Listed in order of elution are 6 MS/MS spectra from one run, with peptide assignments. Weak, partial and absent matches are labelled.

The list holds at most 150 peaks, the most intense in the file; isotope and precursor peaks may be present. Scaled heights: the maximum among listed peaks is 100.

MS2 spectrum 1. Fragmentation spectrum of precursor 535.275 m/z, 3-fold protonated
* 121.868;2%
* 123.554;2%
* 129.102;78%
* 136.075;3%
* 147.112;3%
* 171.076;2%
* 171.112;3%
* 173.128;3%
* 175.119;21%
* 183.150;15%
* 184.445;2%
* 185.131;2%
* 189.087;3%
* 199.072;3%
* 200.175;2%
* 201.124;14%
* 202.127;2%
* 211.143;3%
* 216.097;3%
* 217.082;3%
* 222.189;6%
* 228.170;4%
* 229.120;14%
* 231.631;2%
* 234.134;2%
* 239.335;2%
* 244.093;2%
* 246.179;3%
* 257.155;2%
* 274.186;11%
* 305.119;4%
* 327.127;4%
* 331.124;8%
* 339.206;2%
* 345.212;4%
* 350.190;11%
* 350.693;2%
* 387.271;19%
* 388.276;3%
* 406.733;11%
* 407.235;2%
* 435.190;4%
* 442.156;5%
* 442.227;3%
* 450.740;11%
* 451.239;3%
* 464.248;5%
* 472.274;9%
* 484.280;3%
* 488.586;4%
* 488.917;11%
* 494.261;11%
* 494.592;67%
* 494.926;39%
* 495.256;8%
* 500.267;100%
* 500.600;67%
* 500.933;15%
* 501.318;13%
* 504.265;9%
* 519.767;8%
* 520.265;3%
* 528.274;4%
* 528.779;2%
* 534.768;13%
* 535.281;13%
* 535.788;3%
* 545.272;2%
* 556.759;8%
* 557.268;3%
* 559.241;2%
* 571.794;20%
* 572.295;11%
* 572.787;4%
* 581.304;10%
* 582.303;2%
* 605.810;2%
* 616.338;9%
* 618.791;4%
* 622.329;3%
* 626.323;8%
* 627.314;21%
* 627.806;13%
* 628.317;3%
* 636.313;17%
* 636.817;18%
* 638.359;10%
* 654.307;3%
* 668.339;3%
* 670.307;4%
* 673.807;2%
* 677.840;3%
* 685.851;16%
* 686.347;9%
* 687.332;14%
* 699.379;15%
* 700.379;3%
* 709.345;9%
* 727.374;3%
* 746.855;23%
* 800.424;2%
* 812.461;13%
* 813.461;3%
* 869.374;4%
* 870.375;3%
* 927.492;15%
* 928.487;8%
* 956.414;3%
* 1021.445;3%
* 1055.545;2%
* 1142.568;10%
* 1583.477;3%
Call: no reliable match

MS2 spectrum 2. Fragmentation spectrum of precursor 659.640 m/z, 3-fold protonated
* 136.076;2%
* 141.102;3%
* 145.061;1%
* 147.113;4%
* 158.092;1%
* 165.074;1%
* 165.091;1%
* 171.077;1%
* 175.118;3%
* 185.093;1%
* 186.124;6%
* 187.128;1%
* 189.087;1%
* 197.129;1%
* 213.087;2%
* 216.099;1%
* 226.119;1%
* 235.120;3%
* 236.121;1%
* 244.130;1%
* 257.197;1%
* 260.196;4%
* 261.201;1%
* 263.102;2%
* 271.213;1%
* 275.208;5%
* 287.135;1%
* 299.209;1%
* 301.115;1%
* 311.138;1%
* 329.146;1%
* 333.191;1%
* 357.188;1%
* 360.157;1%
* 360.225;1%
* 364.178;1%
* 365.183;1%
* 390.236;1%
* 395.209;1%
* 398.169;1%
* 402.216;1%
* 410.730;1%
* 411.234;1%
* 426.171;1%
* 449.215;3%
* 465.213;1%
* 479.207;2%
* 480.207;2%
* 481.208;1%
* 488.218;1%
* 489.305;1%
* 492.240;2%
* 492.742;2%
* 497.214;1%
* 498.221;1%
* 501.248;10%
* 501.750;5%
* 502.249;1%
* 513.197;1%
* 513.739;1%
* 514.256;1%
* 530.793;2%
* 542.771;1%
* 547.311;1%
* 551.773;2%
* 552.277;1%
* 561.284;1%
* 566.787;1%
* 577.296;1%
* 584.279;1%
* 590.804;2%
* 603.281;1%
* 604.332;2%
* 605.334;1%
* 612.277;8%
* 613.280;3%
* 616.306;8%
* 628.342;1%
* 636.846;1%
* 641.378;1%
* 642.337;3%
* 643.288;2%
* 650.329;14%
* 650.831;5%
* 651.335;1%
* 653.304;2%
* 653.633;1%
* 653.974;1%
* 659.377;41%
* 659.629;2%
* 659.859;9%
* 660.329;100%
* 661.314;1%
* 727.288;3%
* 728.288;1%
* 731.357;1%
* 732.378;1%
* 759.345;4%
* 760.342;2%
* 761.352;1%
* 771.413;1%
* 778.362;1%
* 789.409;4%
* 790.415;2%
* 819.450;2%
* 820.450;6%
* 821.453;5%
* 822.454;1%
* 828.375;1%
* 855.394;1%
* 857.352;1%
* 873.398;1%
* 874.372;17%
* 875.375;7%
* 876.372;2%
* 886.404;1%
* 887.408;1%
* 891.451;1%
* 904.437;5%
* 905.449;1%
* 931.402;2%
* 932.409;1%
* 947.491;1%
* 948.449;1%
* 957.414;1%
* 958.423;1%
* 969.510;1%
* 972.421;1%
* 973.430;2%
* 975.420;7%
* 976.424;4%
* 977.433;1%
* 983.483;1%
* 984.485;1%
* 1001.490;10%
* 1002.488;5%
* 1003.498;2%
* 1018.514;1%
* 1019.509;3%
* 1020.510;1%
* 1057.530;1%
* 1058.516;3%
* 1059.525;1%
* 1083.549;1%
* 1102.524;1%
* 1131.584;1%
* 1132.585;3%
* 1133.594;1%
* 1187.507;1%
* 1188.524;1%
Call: RYEYFDTPDGQDVDKK at M+1 [firm, 99%]
Peak assignments:
m/z 147.11: y1
m/z 275.21: y2
m/z 390.24: y3
m/z 489.31: y4
m/z 604.33: y5
m/z 789.41: y7
m/z 395.21: y7++
m/z 904.44: y8
m/z 1001.49: y9
m/z 501.25: y9++
m/z 551.77: y10++
m/z 449.22: b3
m/z 612.28: b4
m/z 759.35: b5
m/z 874.37: b6
m/z 975.42: b7
m/z 488.22: b7++
m/z 1187.51: b9
m/z 257.20: y2-H2O
m/z 983.48: y9-H2O
m/z 492.24: y9-H2O++
m/z 542.77: y10-H2O++
m/z 857.35: b6-NH3
m/z 957.41: b7-H2O
m/z 479.21: b7-H2O++
m/z 584.28: a4
m/z 653.30: precursor-H2O+++
m/z 185.09: PD-CO internal
m/z 213.09: PD internal
m/z 244.13: DK internal
m/z 263.10: FD internal
m/z 301.12: DGQ internal
m/z 311.14: YF internal
m/z 398.17: PDGQ internal
m/z 513.20: PDGQD internal
m/z 136.08: imm(Y)
m/z 492.74: y9-H2O++ 13C
m/z 501.75: y9++ 13C
m/z 502.25: y9++ 13C2
m/z 552.28: y10++ 13C
m/z 605.33: y5 13C
m/z 613.28: b4 13C
m/z 653.63: precursor-H2O+++ 13C
m/z 760.34: b5 13C
m/z 761.35: b5 13C2
m/z 790.42: y7 13C
m/z 875.38: b6 13C
m/z 876.37: b6 13C2
m/z 905.45: y8 13C
m/z 958.42: b7-H2O 13C
m/z 976.42: b7 13C
m/z 977.43: b7 13C2
m/z 984.49: y9-H2O 13C
m/z 1002.49: y9 13C
m/z 1003.50: y9 13C2

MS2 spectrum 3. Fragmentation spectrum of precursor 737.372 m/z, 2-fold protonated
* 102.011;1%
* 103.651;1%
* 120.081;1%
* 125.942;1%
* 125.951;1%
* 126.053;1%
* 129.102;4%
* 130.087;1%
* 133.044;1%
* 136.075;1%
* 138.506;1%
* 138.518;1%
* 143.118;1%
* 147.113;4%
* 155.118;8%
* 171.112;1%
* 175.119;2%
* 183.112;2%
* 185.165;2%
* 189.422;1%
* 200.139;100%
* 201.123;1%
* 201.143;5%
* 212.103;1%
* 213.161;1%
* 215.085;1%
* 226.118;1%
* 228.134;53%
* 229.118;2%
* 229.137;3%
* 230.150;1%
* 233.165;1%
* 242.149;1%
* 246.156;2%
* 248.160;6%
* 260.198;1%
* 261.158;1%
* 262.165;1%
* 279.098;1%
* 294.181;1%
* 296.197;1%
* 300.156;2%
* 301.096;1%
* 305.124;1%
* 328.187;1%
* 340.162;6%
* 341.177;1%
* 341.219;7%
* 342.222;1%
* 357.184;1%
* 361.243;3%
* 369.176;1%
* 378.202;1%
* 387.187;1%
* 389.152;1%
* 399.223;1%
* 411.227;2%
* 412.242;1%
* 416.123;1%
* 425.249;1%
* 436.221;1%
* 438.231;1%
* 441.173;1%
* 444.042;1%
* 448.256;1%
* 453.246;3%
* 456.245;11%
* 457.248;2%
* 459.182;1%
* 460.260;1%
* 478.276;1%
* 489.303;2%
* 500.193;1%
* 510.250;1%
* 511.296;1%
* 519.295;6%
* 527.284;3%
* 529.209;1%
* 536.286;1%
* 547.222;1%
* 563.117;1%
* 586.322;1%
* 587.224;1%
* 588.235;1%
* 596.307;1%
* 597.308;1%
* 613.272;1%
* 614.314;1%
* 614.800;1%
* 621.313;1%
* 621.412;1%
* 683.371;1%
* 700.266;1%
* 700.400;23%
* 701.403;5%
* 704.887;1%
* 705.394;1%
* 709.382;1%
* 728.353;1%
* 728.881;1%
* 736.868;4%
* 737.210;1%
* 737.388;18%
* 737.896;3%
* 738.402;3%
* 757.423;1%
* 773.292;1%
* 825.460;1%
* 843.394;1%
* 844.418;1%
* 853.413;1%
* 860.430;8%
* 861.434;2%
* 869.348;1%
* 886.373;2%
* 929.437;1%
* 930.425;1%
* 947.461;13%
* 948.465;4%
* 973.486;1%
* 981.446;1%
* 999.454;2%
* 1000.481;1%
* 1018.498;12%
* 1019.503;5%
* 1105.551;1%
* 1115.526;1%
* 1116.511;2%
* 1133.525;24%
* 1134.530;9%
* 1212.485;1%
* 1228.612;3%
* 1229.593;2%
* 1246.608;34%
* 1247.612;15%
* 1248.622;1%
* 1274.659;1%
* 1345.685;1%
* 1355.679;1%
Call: (cam)-AVLDASC(cam)PNQITK [fair, 65%]
Peak assignments:
m/z 147.11: y1
m/z 248.16: y2
m/z 361.24: y3
m/z 489.30: y4
m/z 700.40: y6
m/z 860.43: y7
m/z 947.46: y8
m/z 1018.50: y9
m/z 1133.53: y10
m/z 1246.61: y11
m/z 1345.69: y12
m/z 228.13: b2
m/z 341.22: b3
m/z 456.25: b4
m/z 527.28: b5
m/z 614.31: b6
m/z 129.10: y1-H2O
m/z 130.09: y1-NH3
m/z 230.15: y2-H2O
m/z 586.32: y5-NH3
m/z 683.37: y6-NH3
m/z 1000.48: y9-H2O
m/z 1229.59: y11-NH3
m/z 614.80: y11-H2O++
m/z 438.23: b4-H2O
m/z 596.31: b6-H2O
m/z 200.14: a2
m/z 185.17: VL-CO internal
m/z 201.12: LD-CO internal
m/z 212.10: PN internal
m/z 213.16: VL internal
m/z 229.12: LD internal
m/z 242.15: QI internal
m/z 300.16: LDA internal
m/z 328.19: VLD internal
m/z 340.16: PNQ internal
m/z 387.19: LDAS internal
m/z 399.22: VLDA internal
m/z 453.25: PNQI internal
m/z 500.19: C(cam)PNQ internal
m/z 133.04: imm(C(cam))
m/z 201.14: a2 13C
m/z 229.14: b2 13C
m/z 342.22: b3 13C
m/z 457.25: b4 13C
m/z 597.31: b6-H2O 13C
m/z 701.40: y6 13C
m/z 861.43: y7 13C
m/z 948.47: y8 13C
m/z 1019.50: y9 13C
m/z 1134.53: y10 13C
m/z 1247.61: y11 13C
m/z 1248.62: y11 13C2

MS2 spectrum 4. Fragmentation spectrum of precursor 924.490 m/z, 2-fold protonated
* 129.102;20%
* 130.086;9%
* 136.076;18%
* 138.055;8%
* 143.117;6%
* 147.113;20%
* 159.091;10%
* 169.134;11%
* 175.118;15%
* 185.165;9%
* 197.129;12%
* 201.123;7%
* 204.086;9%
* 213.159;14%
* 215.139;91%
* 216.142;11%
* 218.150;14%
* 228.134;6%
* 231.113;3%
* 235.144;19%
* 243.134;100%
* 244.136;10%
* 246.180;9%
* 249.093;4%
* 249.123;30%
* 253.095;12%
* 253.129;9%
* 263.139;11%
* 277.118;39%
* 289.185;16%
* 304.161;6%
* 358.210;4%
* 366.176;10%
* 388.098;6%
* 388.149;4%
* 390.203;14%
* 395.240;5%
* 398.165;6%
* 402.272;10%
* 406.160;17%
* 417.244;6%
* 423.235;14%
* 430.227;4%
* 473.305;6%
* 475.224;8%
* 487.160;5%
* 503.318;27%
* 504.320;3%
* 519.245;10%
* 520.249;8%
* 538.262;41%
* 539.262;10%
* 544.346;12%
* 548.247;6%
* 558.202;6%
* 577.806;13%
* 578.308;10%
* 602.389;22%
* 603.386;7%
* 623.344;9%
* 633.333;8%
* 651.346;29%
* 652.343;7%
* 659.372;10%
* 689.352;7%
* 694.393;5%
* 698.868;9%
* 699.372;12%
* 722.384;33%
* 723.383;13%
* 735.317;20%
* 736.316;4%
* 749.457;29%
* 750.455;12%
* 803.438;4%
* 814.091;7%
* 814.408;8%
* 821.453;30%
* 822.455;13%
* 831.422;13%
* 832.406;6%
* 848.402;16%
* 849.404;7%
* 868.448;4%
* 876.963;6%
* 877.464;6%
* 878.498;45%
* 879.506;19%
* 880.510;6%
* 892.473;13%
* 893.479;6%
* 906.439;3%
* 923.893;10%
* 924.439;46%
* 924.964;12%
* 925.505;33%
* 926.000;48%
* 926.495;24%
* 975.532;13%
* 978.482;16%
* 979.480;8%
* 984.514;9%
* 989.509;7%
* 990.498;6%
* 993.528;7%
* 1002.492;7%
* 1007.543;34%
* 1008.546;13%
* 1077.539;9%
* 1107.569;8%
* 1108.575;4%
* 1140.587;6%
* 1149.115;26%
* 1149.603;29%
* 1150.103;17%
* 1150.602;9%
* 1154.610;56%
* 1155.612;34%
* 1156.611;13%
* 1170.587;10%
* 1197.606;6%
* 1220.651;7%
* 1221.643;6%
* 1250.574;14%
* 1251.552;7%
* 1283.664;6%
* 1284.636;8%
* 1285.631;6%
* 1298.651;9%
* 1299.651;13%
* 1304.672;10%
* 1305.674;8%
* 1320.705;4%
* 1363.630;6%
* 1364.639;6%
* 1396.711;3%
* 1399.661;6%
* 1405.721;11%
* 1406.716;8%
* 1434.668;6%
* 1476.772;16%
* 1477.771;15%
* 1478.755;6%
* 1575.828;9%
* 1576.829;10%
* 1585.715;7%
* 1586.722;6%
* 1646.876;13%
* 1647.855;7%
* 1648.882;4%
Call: VLVTALC(cam)EILGQC(cam)NTR at M+1 [fair, 75%]
Peak assignments:
m/z 175.12: y1
m/z 390.20: y3
m/z 735.32: y6
m/z 848.40: y7
m/z 1250.57: y10
m/z 1363.63: y11
m/z 1434.67: y12
m/z 213.16: b2
m/z 868.45: b8-H2O
m/z 185.17: a2
m/z 736.32: y6 13C
m/z 849.40: y7 13C
m/z 1364.64: y11 13C

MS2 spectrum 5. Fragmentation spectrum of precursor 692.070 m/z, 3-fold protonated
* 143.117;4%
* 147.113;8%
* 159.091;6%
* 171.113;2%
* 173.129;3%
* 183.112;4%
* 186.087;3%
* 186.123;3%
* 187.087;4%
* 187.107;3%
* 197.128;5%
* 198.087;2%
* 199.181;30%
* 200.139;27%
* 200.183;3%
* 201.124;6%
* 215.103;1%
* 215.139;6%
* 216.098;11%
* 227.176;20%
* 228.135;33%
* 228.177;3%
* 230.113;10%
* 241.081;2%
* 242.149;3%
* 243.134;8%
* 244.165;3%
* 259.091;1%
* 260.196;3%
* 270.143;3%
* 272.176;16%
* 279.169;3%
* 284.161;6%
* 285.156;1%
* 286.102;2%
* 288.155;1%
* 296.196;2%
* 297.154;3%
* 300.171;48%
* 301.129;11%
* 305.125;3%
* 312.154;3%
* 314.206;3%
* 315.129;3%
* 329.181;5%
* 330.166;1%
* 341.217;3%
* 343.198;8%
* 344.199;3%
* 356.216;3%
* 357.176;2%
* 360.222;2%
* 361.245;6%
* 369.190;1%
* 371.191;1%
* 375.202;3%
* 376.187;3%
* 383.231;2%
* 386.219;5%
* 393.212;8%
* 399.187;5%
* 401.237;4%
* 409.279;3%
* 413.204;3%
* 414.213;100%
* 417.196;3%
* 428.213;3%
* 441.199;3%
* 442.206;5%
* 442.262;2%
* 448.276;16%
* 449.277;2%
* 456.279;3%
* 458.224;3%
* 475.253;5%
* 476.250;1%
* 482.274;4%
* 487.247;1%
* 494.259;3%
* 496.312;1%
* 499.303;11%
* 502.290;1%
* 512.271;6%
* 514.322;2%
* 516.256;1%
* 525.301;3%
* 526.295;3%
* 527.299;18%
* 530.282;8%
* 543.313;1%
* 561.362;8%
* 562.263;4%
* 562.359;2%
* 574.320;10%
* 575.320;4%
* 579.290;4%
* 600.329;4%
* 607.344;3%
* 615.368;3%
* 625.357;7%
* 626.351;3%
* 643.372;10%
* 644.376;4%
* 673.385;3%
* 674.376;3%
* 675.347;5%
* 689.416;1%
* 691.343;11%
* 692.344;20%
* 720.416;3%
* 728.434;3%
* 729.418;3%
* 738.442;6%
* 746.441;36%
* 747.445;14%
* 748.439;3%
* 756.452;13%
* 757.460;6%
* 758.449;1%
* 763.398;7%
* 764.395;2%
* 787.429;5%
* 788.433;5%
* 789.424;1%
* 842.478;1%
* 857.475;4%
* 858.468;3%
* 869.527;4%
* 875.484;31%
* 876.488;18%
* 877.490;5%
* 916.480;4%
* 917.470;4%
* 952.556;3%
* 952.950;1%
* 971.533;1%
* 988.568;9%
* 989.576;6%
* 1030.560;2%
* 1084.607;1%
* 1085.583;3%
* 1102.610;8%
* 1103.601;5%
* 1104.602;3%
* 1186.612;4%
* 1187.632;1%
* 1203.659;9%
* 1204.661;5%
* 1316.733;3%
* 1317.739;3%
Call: LLESSLLITNLEGQISTLK at M+2 [firm, 99%]
Peak assignments:
m/z 147.11: y1
m/z 260.20: y2
m/z 361.25: y3
m/z 448.28: y4
m/z 561.36: y5
m/z 689.42: y6
m/z 746.44: y7
m/z 875.48: y8
m/z 988.57: y9
m/z 1102.61: y10
m/z 1203.66: y11
m/z 1316.73: y12
m/z 227.18: b2
m/z 356.22: b3
m/z 530.28: b5
m/z 643.37: b6
m/z 756.45: b7
m/z 869.53: b8
m/z 272.18: y5-H2O++
m/z 728.43: y7-H2O
m/z 729.42: y7-NH3
m/z 857.48: y8-H2O
m/z 971.53: y9-NH3
m/z 1085.58: y10-NH3
m/z 512.27: b5-H2O
m/z 625.36: b6-H2O
m/z 738.44: b7-H2O
m/z 199.18: a2
m/z 502.29: a5
m/z 615.37: a6
m/z 270.14: SSL-H2O internal
m/z 288.16: SSL internal
m/z 296.20: SLL-H2O internal
m/z 312.15: LES-H2O internal
m/z 314.21: SLL internal
m/z 315.13: EGQ internal
m/z 329.18: ITN internal
m/z 330.17: LES internal
m/z 357.18: NLE internal
m/z 401.24: SSLL internal
m/z 417.20: LESS internal
m/z 428.21: LEGQ internal
m/z 458.22: TNLE internal
m/z 200.18: a2 13C
m/z 228.18: b2 13C
m/z 449.28: y4 13C
m/z 644.38: b6 13C
m/z 747.45: y7 13C
m/z 757.46: b7 13C
m/z 876.49: y8 13C
m/z 877.49: y8 13C2
m/z 989.58: y9 13C
m/z 1204.66: y11 13C
m/z 1317.74: y12 13C

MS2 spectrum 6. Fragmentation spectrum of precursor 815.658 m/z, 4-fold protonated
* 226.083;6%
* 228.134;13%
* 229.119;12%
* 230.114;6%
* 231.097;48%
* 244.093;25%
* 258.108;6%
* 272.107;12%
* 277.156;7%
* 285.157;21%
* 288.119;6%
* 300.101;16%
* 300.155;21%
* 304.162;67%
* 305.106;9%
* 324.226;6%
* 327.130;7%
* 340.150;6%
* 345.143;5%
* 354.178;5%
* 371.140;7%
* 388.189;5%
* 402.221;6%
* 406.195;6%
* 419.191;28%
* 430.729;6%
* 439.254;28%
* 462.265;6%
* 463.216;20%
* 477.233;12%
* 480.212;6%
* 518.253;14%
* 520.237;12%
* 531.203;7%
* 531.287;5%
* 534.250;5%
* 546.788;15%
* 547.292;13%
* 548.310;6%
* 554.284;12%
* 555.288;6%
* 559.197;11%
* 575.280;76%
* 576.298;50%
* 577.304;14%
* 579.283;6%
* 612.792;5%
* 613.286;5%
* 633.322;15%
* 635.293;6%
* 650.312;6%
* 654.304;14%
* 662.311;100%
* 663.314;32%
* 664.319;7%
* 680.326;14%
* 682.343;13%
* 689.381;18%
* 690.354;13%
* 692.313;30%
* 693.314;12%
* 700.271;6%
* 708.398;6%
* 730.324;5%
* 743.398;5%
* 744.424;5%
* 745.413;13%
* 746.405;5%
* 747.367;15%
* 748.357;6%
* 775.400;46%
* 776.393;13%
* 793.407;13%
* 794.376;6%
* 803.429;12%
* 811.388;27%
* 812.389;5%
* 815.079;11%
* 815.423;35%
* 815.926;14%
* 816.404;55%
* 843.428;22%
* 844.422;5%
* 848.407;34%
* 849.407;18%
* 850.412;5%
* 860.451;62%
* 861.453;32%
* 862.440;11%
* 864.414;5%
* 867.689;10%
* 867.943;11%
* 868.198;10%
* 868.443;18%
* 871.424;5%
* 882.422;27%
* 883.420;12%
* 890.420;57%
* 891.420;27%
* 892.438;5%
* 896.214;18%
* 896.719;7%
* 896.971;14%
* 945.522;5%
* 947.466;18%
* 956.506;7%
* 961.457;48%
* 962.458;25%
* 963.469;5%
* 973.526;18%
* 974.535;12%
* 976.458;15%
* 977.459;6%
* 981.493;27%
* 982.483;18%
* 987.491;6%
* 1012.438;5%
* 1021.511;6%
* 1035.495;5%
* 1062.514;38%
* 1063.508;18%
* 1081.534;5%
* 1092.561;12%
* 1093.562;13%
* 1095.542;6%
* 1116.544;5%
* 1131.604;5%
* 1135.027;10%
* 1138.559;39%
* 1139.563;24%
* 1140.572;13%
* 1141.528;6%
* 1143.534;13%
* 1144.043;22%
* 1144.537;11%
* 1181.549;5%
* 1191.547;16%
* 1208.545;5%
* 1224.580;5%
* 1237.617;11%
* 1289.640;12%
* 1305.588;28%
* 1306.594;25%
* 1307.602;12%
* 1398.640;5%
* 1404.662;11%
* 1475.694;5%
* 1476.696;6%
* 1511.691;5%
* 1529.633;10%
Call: AVEYLINGIPLLDDQEAVNETADLSGVDER at M+1 [firm, 99%]
Peak assignments:
m/z 304.16: y2
m/z 419.19: y3
m/z 518.25: y4
m/z 575.28: y5
m/z 662.31: y6
m/z 775.40: y7
m/z 890.42: y8
m/z 961.46: y9
m/z 1062.51: y10
m/z 1191.55: y11
m/z 1305.59: y12
m/z 1404.66: y13
m/z 1475.69: y14
m/z 1143.53: y21++
m/z 300.16: b3
m/z 463.22: b4
m/z 576.30: b5
m/z 689.38: b6
m/z 803.43: b7
m/z 860.45: b8
m/z 973.53: b9
m/z 1135.03: y21-NH3++
m/z 843.43: b8-NH3
m/z 956.51: b9-NH3
m/z 548.31: a5
m/z 228.13: IN internal
m/z 229.12: VE internal
m/z 230.11: QE-CO internal
m/z 231.10: ET internal
m/z 244.09: DQ internal
m/z 258.11: QE internal
m/z 277.16: YL internal
m/z 285.16: ING internal
m/z 288.12: TAD internal
m/z 324.23: IPL internal
m/z 327.13: NET-H2O internal
m/z 345.14: NET internal
m/z 388.19: EYL-H2O internal
m/z 406.20: EYL internal
m/z 439.25: PLLD internal
m/z 554.28: PLLDD internal
m/z 682.34: PLLDDQ internal
m/z 555.29: PLLDD internal 13C
m/z 577.30: b5 13C
m/z 663.31: y6 13C
m/z 664.32: y6 13C2
m/z 861.45: b8 13C
m/z 891.42: y8 13C
m/z 962.46: y9 13C
m/z 963.47: y9 13C2
m/z 974.54: b9 13C
m/z 1063.51: y10 13C
m/z 1144.04: y21++ 13C
m/z 1144.54: y21++ 13C2
m/z 1306.59: y12 13C
m/z 1307.60: y12 13C2
m/z 1476.70: y14 13C

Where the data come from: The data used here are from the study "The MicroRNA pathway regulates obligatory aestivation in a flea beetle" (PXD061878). The sample comes from Psylliodes chrysocephalus. Proteolysis was carried out with trypsin. MS instrument: Q Exactive | fragmentation: HCD.